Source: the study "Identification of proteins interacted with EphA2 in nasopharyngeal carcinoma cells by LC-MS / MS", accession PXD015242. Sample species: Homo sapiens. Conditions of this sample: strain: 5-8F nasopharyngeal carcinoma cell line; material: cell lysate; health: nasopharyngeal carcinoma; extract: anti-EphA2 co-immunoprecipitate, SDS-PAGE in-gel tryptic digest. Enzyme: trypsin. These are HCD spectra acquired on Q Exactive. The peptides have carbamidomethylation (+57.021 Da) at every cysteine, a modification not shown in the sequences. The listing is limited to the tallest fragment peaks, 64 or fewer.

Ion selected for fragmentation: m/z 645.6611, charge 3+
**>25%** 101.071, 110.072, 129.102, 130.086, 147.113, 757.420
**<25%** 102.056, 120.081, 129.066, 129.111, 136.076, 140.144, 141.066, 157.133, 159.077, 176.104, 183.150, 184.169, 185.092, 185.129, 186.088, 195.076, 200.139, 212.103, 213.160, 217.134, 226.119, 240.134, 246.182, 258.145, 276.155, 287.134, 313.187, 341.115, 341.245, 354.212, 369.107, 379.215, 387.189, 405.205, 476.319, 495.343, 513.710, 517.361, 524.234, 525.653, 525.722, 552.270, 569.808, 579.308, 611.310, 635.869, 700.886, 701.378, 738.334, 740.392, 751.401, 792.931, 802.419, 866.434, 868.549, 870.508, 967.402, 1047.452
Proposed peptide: TGQM[Oxidation]TPFGTQIPQKQEK (0.99)
Modified residues: oxidation on M4
Chemical formula: C83H135N23O28S
Theoretical neutral mass: 1933.9568 Da
Bond coverage: 8 of 16
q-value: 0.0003
From protein: DNA excision repair protein ERCC-6 (ERCC6, Q03468)
Position in protein: 242-258
Protein's organism: Homo sapiens
Precursor neutral mass: 1933.961 Da
Fragment annotation: y(1) +K 147.113, y(2) +E 276.155, y(6) 757.420, y(6)++ 379.215, y(7) +I 870.508, y(12)++ 700.886, y(13)++ +T 751.401, b(2) +TG 159.077, b(3) +Q 287.134, y(1)-H2O 129.102, y(1)-NH3 130.086, y(2)-H2O 258.145, y(3)-NH3 387.189, y(6)-NH3 740.392, y(10)-H2O++ 569.808, b(2)-H2O 141.066, b(10)-H2O 1047.452, PQK internal 354.212, Q immonium 101.071, E immonium 102.056, F immonium 120.081